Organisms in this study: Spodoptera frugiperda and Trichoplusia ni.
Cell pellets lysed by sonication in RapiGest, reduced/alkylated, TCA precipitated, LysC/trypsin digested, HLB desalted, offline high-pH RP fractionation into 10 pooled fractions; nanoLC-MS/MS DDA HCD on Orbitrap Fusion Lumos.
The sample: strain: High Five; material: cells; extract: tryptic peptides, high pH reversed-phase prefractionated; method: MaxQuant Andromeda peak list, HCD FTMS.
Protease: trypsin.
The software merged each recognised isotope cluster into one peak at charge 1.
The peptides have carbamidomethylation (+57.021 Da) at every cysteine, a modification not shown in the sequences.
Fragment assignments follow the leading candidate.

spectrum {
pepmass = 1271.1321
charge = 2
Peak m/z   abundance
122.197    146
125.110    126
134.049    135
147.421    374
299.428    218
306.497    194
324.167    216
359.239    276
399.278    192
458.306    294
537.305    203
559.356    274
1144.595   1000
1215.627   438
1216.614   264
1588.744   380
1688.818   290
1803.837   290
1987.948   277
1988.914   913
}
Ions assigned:
y3 +LAR	359.239
y4 +V	458.306
y5 +T	559.356
y12	1144.595
y13 +A	1215.627
y17	1688.818
y20 +ANN	1987.948
b5-NH3	537.305
Putative peptide: LVQNVANNTNEEAGD[-18.0106]GTTTATVLAR, 0.10 or LVQNVANNTNEEAGDGT[-18.0106]TTATVLAR, 0.10 or LVQNVANNTNEEAGDGTT[-18.0106]TATVLAR, 0.10 or LVQNVANNTNEEAGDGTTT[-18.0106]ATVLAR, 0.10
The fragments leave the site open.